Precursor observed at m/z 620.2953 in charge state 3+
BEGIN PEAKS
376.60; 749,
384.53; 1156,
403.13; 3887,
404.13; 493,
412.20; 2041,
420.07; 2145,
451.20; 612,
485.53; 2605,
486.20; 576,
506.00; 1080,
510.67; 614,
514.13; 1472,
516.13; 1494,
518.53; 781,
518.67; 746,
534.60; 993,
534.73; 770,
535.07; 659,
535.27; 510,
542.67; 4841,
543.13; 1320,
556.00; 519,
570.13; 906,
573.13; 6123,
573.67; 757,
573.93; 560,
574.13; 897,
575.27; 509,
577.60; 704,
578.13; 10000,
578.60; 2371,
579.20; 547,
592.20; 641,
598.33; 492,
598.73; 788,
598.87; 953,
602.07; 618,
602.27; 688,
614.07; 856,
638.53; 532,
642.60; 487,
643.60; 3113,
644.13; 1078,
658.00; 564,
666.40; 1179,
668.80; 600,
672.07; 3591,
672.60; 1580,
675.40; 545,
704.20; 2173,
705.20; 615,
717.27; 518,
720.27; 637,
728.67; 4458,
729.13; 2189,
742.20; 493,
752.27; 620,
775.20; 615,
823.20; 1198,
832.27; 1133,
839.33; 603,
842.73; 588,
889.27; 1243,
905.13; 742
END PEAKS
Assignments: 403.13 = y3 +NNR | 516.13 = y4 +I | 573.13 = y5 +G | 704.20 = y6 +M | 775.20 = y7 +A | 832.27 = y8 +G | 889.27 = y9 +G | 518.67 = y10^2+ +M[Oxidation] | 752.27 = b4 | 823.20 = b5 +A | 412.20 = b5^2+ | 514.13 = b7^2+ +M[Oxidation]G | 542.67 = b8^2+ +G | 578.13 = b9^2+ +A | 643.60 = b10^2+ +M | 672.07 = b11^2+ +G | 728.67 = b12^2+ +I | 842.73 = b14^2+ +NN | 404.13 = y3 13C | 705.20 = y6 13C
Potential peptides:
- [TMTpro]-MGQMAM[Oxidation]GGAMGINNR [0.70]
- [TMTpro]-MGQM[Oxidation]AMGGAMGINNR [0.15]
- [TMTpro]-M[Oxidation]GQMAMGGAMGINNR [0.15]
Too few site-determining ions to place the modification firmly.
Source protein: Non-POU domain-containing octamer-binding protein (NONO, Q15233)
Residues: 384-398

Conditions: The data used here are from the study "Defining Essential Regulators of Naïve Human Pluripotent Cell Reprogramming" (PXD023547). Source organism: Homo sapiens. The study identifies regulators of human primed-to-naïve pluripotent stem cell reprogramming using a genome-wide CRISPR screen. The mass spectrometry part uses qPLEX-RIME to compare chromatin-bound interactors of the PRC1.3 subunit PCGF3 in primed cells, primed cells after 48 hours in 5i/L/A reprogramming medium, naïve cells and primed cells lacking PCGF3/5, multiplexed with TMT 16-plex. enzyme=trypsin. Recorded with CID fragmentation (instrument: Orbitrap Fusion Lumos). Fragment tolerance: 0.5 m/z.